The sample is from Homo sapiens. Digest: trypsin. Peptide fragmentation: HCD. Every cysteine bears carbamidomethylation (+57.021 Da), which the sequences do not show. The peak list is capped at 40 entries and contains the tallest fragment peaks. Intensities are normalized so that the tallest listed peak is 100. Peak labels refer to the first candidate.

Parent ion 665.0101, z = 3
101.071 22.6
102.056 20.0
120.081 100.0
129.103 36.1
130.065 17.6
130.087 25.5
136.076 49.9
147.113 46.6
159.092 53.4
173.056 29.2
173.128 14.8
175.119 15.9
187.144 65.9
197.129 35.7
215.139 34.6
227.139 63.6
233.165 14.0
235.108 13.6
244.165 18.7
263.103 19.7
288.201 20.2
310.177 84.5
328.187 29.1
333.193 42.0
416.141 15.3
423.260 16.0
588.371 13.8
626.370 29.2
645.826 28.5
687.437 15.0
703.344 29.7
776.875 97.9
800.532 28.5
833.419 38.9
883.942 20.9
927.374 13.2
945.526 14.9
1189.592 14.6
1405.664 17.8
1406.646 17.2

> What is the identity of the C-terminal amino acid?
Lysine (K)

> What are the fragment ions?
147.113,y1 +K
333.193,y2 +W
626.370,y5 +PPV
945.526,y7 +YR
1189.592,y9 +DE
645.826,y10(2+) +T
1405.664,y11 +D
703.344,y11(2+)
776.875,y12(2+) +F
833.419,y13(2+) +L
883.942,y14(2+) +T
227.139,b2 +(ac)-AL
328.187,b3 +T
129.103,y1-18
130.087,y1-17
310.177,b3-18
423.260,b4-18
187.144,internal LT-28
197.129,internal PV
215.139,internal LT
235.108,internal FD-28
263.103,internal FD
102.056,immonium E
120.081,immonium F
136.076,immonium Y
159.092,immonium W

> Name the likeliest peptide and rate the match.
(ac)-ALTLFDTDEYRPPVWK
Match confidence: 99%

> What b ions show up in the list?
b2 and b3.

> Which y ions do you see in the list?
y1, y2, y5, y7, y9, y10, y11, y12, y13 and y14.

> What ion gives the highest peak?
m/z 120.081 is immonium F: the immonium ion of phenylalanine.

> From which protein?
N-chimaerin (CHN1, P15882), residues 2 to 17.